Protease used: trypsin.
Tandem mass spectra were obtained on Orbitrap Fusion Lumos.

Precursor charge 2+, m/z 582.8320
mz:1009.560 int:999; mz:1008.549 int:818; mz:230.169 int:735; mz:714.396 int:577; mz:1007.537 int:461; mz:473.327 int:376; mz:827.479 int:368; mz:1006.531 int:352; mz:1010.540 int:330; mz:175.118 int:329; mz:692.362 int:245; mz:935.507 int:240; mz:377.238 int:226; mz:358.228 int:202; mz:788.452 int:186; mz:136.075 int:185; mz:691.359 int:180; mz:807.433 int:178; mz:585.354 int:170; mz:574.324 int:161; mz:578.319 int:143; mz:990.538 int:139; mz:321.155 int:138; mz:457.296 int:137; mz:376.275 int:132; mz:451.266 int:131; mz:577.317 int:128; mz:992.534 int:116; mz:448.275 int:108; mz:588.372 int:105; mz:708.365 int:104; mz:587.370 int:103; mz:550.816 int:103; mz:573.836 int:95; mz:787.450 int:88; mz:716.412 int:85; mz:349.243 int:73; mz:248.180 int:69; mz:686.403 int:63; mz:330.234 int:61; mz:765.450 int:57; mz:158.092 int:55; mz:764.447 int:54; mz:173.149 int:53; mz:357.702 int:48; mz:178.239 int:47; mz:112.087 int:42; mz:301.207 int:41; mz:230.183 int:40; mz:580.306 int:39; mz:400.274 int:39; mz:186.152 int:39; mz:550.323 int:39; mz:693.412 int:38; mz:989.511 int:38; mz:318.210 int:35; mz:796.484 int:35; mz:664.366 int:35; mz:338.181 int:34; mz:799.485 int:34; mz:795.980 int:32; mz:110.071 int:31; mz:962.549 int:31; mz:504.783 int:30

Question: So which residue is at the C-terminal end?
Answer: R, arginine.

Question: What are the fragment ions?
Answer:
m/z 175.118: y1
m/z 338.181: y2
m/z 451.266: y3
m/z 580.306: y4
m/z 708.365: y5
m/z 807.433: y6
m/z 358.228: b1
m/z 457.296: b2
m/z 585.354: b3
m/z 714.396: b4
m/z 827.479: b5
m/z 990.538: b6
m/z 158.092: y1-NH3
m/z 321.155: y2-NH3
m/z 330.234: a1
m/z 686.403: a4
m/z 799.485: a5
m/z 962.549: a6
m/z 112.087: imm. R-NH3
m/z 136.075: imm. Y
m/z 230.169: intact tag

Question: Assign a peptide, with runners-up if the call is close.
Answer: (tmt)-QVQELYR
How sure: confident, 99%

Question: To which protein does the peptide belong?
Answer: Spectrin alpha, non-erythrocytic 1 (SPTAN1, A0ABI8AFI9), residues 1068 to 1074.

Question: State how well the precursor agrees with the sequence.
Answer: The m/z calculates to 582.8324, so the error is -0.6 ppm.

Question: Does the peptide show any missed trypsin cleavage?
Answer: No missed cleavages.

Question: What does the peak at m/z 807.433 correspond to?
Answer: m/z 807.433 is y6: the last 6 residues (VQELYR), charge 1+.